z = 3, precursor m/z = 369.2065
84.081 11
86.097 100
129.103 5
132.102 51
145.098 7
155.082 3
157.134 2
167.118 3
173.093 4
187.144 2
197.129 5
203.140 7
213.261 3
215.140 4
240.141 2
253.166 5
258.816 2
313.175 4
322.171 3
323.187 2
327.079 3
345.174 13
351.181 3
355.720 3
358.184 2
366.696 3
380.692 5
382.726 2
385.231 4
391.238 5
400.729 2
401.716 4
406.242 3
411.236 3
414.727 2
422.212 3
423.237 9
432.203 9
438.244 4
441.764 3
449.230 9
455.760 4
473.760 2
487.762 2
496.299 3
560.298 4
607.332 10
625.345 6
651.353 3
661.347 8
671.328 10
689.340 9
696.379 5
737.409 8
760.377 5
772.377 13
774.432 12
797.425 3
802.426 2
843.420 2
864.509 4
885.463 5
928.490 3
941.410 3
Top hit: RM(+15.99)QKEITAL - 99%
Elemental formula: C46H84N14O15S
Mass error: +1.4 ppm
Intensity explained: 63%
Bonds covered: 6 of 8
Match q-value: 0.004
Measured neutral mass: 1104.598 Da
Residues whose order the peaks leave open: R1-Q3
Peak identities: Imm-K-NH3 (84.081); Imm-L/I (86.097); y1 (132.102); TA-CO internal (145.098); TA-H2O internal (155.082); TA internal (173.093); IT-CO internal (187.144); IT-H2O internal (197.129); y2 (203.140); IT internal (215.140); b5^2 (345.174); b6^2 (401.716); b3 (432.203); b8^2 (487.762); b4-CH4SO (496.299); b4 (560.298); b5-CH4SO (625.345); a5 (661.347); b5-H2O (671.328); b5 (689.340); a6 (774.432); b6 (802.426); b7-H2O (885.463)

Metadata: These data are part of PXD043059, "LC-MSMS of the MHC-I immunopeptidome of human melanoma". Origin (species): Homo sapiens. The sample: extract: MHC class I immunoprecipitated peptides. The peptides were not produced by a protease digestion step. Spectra were acquired on orbitrap.